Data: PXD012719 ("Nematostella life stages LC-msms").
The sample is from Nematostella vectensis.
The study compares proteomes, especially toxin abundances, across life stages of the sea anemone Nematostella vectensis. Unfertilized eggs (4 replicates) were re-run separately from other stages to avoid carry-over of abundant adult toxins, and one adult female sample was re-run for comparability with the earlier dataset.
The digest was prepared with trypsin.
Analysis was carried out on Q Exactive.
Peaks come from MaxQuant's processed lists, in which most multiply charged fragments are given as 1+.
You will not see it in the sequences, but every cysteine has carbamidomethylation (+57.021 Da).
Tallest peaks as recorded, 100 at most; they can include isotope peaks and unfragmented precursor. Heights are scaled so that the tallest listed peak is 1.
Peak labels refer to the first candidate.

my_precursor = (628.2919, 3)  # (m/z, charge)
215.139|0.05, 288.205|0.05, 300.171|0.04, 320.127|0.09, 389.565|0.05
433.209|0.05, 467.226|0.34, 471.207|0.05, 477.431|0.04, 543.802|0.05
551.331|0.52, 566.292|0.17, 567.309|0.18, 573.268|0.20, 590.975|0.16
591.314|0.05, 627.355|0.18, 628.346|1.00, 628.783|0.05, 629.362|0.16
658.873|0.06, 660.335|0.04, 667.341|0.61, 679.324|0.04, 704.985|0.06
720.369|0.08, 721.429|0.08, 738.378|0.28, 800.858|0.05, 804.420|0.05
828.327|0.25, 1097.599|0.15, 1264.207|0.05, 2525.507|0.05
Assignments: 667.341 (y5); 467.226 (y3); 738.378 (y6); 566.292 (y4); 720.369 (y6-H2O)
Best match: GFPGYMYTDLATVYER
Confidence: strong
Mods: none
Formula: C87H123N19O26S
Monoisotopic mass: 1881.8607 Da
Share of listed intensity explained: 28%
Bond coverage: 4 of 15
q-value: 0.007
Source protein: Vacuolar proton pump subunit B (NEMVEDRAFT_v1g99968, A7S0L1)
Position in protein: 303-318
Taxon: Nematostella vectensis
Precursor neutral mass: 1881.854 Da